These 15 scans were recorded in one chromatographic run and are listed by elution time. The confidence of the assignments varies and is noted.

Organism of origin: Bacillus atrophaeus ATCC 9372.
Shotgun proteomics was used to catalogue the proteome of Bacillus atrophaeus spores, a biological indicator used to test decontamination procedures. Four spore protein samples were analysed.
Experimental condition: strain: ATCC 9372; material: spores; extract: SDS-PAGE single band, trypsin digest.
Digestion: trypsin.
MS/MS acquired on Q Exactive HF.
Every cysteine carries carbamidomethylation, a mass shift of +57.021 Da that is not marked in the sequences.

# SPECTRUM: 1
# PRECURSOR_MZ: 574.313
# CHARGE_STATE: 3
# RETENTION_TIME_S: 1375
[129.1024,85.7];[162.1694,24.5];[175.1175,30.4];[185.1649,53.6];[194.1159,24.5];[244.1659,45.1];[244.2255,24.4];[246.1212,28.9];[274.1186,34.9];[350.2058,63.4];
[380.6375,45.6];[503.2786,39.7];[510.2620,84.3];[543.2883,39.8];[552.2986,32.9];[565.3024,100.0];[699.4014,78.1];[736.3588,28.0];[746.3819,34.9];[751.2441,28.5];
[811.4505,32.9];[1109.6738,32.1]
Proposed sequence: VIQHEEGKTPVTGTPK
Assignment confidence: highly likely, 90%
Fragment annotation: {"244.1659": "y2", "503.2786": "y5", "699.4014": "y7", "350.2058": "y7++", "736.3588": "b6", "129.1024": "y1-H2O", "746.3819": "y14-NH3++", "185.1649": "a2"}

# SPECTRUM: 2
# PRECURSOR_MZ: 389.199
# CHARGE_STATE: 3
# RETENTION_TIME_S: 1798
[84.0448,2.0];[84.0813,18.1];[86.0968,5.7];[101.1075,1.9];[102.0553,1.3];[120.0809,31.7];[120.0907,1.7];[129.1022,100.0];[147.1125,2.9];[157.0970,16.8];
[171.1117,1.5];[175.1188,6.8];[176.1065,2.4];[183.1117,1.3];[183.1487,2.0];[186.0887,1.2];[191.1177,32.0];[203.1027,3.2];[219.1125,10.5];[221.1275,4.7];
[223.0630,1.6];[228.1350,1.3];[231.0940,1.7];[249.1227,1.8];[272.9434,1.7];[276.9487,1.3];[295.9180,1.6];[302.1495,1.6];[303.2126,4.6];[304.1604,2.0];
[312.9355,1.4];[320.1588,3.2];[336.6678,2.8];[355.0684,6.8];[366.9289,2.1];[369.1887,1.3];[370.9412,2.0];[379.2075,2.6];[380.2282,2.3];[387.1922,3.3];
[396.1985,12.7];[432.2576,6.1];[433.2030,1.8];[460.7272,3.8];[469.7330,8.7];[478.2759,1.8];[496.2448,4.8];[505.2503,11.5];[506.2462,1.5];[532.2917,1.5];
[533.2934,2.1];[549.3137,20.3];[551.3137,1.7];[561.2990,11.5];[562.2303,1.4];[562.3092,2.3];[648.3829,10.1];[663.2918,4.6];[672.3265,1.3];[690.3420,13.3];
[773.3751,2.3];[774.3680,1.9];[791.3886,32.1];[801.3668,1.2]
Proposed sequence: GVAFTEEERK
Assignment confidence: almost certain, 99%
Fragment annotation: {"147.1125": "y1", "303.2126": "y2", "432.2576": "y3", "561.2990": "y4", "690.3420": "y5", "791.3886": "y6", "396.1985": "y6++", "469.7330": "y7++", "505.2503": "y8++", "157.0970": "b2", "228.1350": "b3", "672.3265": "y5-H2O", "336.6678": "y5-H2O++", "773.3751": "y6-H2O", "774.3680": "y6-NH3", "387.1922": "y6-H2O++", "460.7272": "y7-H2O++", "496.2448": "y8-H2O++", "129.1022": "a2", "171.1117": "internal-VA", "191.1177": "internal-AF-CO", "219.1125": "internal-AF", "221.1275": "internal-FT-CO", "249.1227": "internal-FT", "302.1495": "internal-AFT-H2O", "320.1588": "internal-AFT", "84.0448": "imm E-H2O", "84.0813": "imm K-NH3", "101.1075": "imm K", "102.0553": "imm E", "120.0809": "imm F"}
Further peaks fit a co-eluting peptide: KVAVFGR (2+), giving y1 175.1188, y3 379.2075, y4 478.2759, y5 549.3137, y6 648.3829

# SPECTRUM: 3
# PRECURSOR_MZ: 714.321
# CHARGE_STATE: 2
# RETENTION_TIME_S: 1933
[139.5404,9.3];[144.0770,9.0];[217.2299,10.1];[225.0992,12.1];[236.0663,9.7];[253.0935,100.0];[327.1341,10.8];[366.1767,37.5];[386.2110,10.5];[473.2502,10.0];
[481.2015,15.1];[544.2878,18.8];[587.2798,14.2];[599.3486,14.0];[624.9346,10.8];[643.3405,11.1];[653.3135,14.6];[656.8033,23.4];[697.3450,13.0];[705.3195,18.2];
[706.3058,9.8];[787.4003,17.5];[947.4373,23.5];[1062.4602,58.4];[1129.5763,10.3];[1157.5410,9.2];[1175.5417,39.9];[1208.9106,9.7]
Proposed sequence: DHLDCGSVASPNR
Assignment confidence: almost certain, 99%
Fragment annotation: {"386.2110": "y3", "473.2502": "y4", "544.2878": "y5", "643.3405": "y6", "787.4003": "y8", "947.4373": "y9", "1062.4602": "y10", "1175.5417": "y11", "656.8033": "y12++", "253.0935": "b2", "366.1767": "b3", "481.2015": "b4", "1157.5410": "y11-H2O", "225.0992": "a2", "705.3195": "p-H2O++"}

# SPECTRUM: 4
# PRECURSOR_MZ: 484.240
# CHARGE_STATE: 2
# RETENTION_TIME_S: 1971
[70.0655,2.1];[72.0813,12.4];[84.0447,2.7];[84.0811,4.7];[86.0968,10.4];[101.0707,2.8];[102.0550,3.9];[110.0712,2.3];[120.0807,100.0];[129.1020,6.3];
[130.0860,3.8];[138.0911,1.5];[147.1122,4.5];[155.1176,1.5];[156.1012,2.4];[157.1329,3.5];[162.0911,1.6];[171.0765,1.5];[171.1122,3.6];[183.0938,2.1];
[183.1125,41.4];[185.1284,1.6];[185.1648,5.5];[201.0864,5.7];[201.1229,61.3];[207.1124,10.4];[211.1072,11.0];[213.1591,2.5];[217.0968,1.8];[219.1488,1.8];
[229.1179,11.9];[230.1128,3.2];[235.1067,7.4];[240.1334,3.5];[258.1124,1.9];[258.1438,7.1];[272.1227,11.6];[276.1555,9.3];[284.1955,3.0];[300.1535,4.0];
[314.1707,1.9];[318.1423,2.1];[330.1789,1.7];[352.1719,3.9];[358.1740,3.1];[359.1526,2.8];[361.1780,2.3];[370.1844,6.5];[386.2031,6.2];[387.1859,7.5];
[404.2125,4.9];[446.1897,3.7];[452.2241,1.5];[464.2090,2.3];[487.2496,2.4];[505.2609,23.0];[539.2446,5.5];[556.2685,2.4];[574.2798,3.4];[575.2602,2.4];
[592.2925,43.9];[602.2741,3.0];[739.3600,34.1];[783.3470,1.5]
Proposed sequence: EVFSTQEK
Assignment confidence: almost certain, 99%
Fragment annotation: {"147.1122": "y1", "276.1555": "y2", "404.2125": "y3", "505.2609": "y4", "592.2925": "y5", "739.3600": "y6", "370.1844": "y6++", "229.1179": "b2", "129.1020": "y1-H2O", "130.0860": "y1-NH3", "258.1438": "y2-H2O", "386.2031": "y3-H2O", "387.1859": "y3-NH3", "487.2496": "y4-H2O", "574.2798": "y5-H2O", "575.2602": "y5-NH3", "361.1780": "y6-H2O++", "211.1072": "b2-H2O", "358.1740": "b3-H2O", "102.0550": "a1", "201.1229": "a2", "207.1124": "internal-FS-CO", "217.0968": "internal-FS-H2O", "230.1128": "internal-TQ", "235.1067": "internal-FS", "359.1526": "internal-TQE", "446.1897": "internal-STQE", "72.0813": "imm V", "84.0447": "imm E-H2O", "84.0811": "imm K-NH3", "101.0707": "imm Q", "120.0807": "imm F"}

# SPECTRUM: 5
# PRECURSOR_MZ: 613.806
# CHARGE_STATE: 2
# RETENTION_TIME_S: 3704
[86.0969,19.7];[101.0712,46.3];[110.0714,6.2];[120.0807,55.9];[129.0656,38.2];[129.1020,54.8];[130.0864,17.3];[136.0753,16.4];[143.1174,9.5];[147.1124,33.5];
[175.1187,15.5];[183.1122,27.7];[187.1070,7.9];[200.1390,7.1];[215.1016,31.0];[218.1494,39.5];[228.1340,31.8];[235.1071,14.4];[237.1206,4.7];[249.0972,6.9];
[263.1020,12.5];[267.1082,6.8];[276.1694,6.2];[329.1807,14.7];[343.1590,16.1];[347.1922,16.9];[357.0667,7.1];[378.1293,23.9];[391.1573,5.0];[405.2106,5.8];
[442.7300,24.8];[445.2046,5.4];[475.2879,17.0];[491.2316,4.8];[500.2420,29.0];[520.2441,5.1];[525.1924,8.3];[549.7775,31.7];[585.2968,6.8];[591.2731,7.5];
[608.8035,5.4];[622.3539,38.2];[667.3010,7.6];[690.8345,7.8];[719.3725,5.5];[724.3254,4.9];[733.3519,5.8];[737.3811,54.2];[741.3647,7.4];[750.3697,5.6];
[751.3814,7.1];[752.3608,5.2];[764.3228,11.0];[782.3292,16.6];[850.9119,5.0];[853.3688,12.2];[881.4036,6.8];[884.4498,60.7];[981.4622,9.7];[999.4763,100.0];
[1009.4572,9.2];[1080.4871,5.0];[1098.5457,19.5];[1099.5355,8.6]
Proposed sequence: GAVDFDFKEAK
Assignment confidence: almost certain, 99%
Fragment annotation: {"147.1124": "y1", "218.1494": "y2", "347.1922": "y3", "475.2879": "y4", "622.3539": "y5", "737.3811": "y6", "884.4498": "y7", "442.7300": "y7++", "999.4763": "y8", "500.2420": "y8++", "1098.5457": "y9", "549.7775": "y9++", "585.2968": "y10++", "129.0656": "b2", "228.1340": "b3", "343.1590": "b4", "1009.4572": "b9", "129.1020": "y1-H2O", "130.0864": "y1-NH3", "329.1807": "y3-H2O", "719.3725": "y6-H2O", "981.4622": "y8-H2O", "491.2316": "y8-H2O++", "101.0712": "a2", "200.1390": "a3", "187.1070": "internal-VD-CO", "215.1016": "internal-VD", "235.1071": "internal-DF-CO", "263.1020": "internal-DF", "276.1694": "internal-FK", "378.1293": "internal-DFD", "405.2106": "internal-FKE", "120.0807": "imm F"}

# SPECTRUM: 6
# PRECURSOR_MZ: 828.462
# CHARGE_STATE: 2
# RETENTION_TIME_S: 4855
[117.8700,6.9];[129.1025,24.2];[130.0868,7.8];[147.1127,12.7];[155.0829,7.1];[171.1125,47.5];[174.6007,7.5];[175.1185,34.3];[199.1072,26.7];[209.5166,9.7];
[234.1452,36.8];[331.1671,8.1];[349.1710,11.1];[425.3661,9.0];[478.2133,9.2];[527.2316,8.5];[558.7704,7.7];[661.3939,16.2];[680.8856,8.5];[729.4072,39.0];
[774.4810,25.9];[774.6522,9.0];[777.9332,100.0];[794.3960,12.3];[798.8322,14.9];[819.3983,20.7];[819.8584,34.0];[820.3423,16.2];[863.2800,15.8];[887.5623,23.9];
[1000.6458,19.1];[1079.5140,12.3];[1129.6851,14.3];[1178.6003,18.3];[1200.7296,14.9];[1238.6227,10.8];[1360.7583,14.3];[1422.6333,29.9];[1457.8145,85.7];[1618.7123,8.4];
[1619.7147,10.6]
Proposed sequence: TPPCAELIITSGIKR
Assignment confidence: almost certain, 99%
Fragment annotation: {"175.1185": "y1", "661.3939": "y6", "774.4810": "y7", "887.5623": "y8", "1000.6458": "y9", "1129.6851": "y10", "1200.7296": "y11", "1360.7583": "y12", "680.8856": "y12++", "1457.8145": "y13", "729.4072": "y13++", "777.9332": "y14++", "199.1072": "b2", "527.2316": "b5", "171.1125": "a2"}

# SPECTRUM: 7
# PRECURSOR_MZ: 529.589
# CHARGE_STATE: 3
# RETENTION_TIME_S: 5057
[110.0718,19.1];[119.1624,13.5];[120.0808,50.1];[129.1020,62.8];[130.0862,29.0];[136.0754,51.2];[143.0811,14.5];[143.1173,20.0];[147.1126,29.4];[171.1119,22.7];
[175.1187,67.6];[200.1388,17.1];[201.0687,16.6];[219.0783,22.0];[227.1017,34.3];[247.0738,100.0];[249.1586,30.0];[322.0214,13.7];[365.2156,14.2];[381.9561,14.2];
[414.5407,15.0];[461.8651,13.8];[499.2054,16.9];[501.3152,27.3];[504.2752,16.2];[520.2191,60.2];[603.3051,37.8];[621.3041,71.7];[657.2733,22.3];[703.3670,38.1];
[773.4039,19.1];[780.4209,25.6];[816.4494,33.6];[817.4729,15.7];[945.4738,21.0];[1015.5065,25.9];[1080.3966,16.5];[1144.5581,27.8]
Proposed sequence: MDVPEAEEHLAAFK
Assignment confidence: highly likely, 90%
Fragment annotation: {"147.1126": "y1", "365.2156": "y3", "1015.5065": "y9", "1144.5581": "y10", "621.3041": "y11++", "414.5407": "y11+++", "247.0738": "b2", "129.1020": "y1-H2O", "130.0862": "y1-NH3", "219.0783": "a2", "110.0718": "imm H", "120.0808": "imm F"}

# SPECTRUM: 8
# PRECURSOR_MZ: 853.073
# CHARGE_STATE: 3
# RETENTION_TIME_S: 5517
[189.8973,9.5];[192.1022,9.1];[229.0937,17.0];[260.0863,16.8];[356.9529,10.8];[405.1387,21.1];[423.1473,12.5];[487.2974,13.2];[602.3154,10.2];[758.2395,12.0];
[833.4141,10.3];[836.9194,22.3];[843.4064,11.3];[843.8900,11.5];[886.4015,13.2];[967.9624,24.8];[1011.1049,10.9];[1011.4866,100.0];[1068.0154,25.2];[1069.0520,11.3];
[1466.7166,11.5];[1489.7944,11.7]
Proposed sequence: DGSYISFDENACVIIRDDKSPR
Assignment confidence: highly likely, 90%
Fragment annotation: {"487.2974": "y4", "602.3154": "y5", "836.9194": "y14++", "967.9624": "y16++", "1011.4866": "y17++", "1068.0154": "y18++", "260.0863": "b3", "423.1473": "b4", "405.1387": "b4-H2O"}

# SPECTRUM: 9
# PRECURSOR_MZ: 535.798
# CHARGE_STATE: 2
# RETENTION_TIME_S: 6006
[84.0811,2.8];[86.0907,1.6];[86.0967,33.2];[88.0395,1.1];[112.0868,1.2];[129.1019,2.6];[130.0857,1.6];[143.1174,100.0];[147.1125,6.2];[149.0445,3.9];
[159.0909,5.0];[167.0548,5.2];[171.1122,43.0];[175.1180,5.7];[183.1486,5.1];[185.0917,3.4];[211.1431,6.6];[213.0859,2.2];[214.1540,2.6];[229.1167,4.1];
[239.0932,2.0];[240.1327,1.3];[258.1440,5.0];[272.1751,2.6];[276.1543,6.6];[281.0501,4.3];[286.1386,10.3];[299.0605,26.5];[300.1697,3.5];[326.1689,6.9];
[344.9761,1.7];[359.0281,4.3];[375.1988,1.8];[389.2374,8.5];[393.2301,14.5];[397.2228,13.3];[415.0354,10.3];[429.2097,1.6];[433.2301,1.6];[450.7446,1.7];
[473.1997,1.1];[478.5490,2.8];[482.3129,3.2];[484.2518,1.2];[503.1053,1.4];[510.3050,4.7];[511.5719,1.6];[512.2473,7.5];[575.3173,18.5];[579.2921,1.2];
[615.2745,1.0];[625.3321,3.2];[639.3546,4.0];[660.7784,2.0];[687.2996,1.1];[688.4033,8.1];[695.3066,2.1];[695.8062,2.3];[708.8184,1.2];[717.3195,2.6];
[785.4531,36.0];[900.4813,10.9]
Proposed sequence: GLDPLWIEK
Assignment confidence: almost certain, 99%
Fragment annotation: {"147.1125": "y1", "276.1543": "y2", "389.2374": "y3", "575.3173": "y4", "688.4033": "y5", "785.4531": "y6", "393.2301": "y6++", "900.4813": "y7", "450.7446": "y7++", "171.1122": "b2", "286.1386": "b3", "129.1019": "y1-H2O", "130.0857": "y1-NH3", "143.1174": "a2", "258.1440": "a3", "183.1486": "internal-PL-CO", "185.0917": "internal-DP-CO", "211.1431": "internal-PL", "213.0859": "internal-DP", "229.1167": "internal-LD", "272.1751": "internal-LW-CO", "300.1697": "internal-LW", "326.1689": "internal-LDP", "397.2228": "internal-PLW", "429.2097": "internal-WIE", "510.3050": "internal-PLWI", "512.2473": "internal-DPLW", "84.0811": "imm K-NH3", "86.0967": "imm L/I", "88.0395": "imm D", "159.0909": "imm W"}

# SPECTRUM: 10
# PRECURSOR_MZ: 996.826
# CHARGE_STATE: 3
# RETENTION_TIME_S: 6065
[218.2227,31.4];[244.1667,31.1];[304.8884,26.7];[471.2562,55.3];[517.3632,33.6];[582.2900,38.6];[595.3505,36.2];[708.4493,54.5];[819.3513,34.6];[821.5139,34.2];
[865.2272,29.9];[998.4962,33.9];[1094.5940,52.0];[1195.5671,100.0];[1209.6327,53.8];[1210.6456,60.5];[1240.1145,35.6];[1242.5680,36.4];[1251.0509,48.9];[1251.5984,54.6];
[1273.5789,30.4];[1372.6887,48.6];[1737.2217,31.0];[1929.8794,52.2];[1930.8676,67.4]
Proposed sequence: GVSNIQPYTVGEGDAQYDASDIILTHPK
Assignment confidence: highly likely, 90%
Fragment annotation: {"244.1667": "y2", "595.3505": "y5", "708.4493": "y6", "821.5139": "y7", "1094.5940": "y10", "1209.6327": "y11", "1372.6887": "y12", "1929.8794": "y18", "1195.5671": "y22++", "471.2562": "b5", "582.2900": "b6-NH3", "1210.6456": "y11 13C", "1930.8676": "y18 13C"}

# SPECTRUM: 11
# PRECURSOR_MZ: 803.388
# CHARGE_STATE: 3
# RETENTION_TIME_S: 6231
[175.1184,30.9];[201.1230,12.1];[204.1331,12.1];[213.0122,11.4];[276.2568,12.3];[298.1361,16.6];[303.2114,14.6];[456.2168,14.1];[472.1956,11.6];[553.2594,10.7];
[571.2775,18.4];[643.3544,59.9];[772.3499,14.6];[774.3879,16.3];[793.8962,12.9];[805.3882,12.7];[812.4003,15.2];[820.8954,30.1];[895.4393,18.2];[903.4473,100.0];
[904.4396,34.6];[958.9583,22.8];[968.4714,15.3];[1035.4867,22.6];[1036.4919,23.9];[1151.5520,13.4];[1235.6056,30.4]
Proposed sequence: VSWTEPTGTDVSLNFMPNEKR
Assignment confidence: highly likely, 90%
Fragment annotation: {"175.1184": "y1", "303.2114": "y2", "643.3544": "y5", "774.3879": "y6", "1035.4867": "y8", "1235.6056": "y10", "903.4473": "y16++", "904.4396": "y7-NH3", "958.9583": "y17-H2O++", "456.2168": "b4-H2O", "201.1230": "internal-SL", "1036.4919": "y8 13C"}

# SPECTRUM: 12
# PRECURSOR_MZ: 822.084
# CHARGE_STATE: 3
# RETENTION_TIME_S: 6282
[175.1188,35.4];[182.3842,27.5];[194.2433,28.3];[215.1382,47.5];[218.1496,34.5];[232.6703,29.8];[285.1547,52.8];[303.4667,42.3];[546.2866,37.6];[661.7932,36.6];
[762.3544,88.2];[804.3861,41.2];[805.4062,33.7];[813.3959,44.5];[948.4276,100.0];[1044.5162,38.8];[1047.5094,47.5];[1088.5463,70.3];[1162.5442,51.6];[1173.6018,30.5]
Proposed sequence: VGQVANYDKLTLDVWTDGSTGPK
Assignment confidence: highly likely, 90%
Fragment annotation: {"546.2866": "y6", "762.3544": "y8", "948.4276": "y9", "1047.5094": "y10", "1162.5442": "y11", "285.1547": "b3", "215.1382": "internal-LT"}

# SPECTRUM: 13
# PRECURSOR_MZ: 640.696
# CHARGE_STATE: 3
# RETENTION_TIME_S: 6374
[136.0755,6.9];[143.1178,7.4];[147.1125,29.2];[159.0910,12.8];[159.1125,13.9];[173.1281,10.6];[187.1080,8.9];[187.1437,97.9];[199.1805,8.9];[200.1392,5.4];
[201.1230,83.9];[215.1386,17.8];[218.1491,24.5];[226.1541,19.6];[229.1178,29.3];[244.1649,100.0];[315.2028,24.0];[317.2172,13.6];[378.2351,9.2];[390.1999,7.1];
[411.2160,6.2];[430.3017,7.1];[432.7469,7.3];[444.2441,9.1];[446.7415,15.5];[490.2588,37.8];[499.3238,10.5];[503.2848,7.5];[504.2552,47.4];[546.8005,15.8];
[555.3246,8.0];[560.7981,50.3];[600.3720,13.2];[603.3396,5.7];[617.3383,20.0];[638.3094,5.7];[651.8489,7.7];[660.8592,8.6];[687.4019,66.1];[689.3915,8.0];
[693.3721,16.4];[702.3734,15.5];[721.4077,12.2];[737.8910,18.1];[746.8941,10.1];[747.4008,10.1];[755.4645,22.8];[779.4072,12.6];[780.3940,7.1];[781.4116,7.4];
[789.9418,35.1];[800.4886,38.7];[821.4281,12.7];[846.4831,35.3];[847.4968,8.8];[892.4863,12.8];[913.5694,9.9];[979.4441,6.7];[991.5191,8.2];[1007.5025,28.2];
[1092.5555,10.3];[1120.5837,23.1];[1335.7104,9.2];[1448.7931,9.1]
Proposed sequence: DILHREGWLISTALAPK
Assignment confidence: almost certain, 99%
Fragment annotation: {"147.1125": "y1", "244.1649": "y2", "315.2028": "y3", "499.3238": "y5", "600.3720": "y6", "687.4019": "y7", "800.4886": "y8", "913.5694": "y9", "721.4077": "y13++", "789.9418": "y14++", "846.4831": "y15++", "229.1178": "b2", "821.4281": "b7", "411.2160": "b7++", "1007.5025": "b8", "504.2552": "b8++", "1120.5837": "b9", "560.7981": "b9++", "617.3383": "b10++", "660.8592": "b11++", "746.8941": "b13++", "226.1541": "y2-H2O", "651.8489": "b11-H2O++", "702.3734": "b12-H2O++", "737.8910": "b13-H2O++", "201.1230": "a2", "159.0910": "imm W", "747.4008": "b13++ 13C"}

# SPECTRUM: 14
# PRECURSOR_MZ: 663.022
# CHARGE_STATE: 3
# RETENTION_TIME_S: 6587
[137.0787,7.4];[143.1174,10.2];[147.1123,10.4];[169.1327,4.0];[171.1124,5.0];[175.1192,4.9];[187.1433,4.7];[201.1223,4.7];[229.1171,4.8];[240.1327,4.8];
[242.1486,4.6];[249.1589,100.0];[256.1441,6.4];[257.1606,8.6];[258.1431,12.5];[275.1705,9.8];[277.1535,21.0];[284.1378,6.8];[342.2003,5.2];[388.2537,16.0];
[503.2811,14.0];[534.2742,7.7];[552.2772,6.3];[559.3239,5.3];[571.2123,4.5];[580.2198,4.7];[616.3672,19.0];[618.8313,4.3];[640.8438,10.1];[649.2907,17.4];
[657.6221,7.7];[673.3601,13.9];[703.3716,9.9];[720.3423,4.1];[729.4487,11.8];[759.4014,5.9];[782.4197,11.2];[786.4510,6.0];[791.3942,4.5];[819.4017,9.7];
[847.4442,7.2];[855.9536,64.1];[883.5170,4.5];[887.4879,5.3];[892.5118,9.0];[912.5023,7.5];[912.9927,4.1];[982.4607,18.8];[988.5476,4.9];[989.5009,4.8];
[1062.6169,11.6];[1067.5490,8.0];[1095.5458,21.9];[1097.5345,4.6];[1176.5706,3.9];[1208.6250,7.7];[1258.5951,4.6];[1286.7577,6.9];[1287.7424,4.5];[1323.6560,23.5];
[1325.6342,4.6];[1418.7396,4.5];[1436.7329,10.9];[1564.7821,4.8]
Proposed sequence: (+42.01)-KNEEWIRPYIKQNAR
Assignment confidence: about even, 40%
Alternative assignments: K(+42.01)NEEWIRPYIKQNAR (less likely, 5%)
Fragment annotation (best match): {"175.1192": "y1", "729.4487": "y6", "892.5118": "y7", "171.1124": "b1", "1095.5458": "b8", "143.1174": "a1", "257.1606": "a2"}

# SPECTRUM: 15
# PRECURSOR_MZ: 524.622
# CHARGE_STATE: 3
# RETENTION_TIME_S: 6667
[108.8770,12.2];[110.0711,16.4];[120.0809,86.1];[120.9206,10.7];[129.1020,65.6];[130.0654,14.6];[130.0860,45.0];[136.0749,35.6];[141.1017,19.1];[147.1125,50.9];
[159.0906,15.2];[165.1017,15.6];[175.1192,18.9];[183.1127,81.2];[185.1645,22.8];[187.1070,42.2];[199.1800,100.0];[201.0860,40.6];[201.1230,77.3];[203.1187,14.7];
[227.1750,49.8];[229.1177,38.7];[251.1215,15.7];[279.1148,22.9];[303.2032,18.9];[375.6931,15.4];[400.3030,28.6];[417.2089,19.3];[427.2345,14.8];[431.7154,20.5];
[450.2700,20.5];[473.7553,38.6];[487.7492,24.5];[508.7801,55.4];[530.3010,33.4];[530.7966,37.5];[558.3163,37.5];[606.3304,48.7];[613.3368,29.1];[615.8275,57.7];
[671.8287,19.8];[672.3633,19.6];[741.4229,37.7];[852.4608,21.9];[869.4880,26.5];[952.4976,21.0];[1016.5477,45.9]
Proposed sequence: EVIDVFQKYFGVK
Assignment confidence: almost certain, 99%
Fragment annotation: {"147.1125": "y1", "303.2032": "y3", "450.2700": "y4", "613.3368": "y5", "741.4229": "y6", "869.4880": "y7", "1016.5477": "y8", "508.7801": "y8++", "558.3163": "y9++", "615.8275": "y10++", "672.3633": "y11++", "229.1177": "b2", "129.1020": "y1-H2O", "130.0860": "y1-NH3", "852.4608": "y7-NH3", "201.1230": "a2", "120.0809": "imm F", "136.0749": "imm Y"}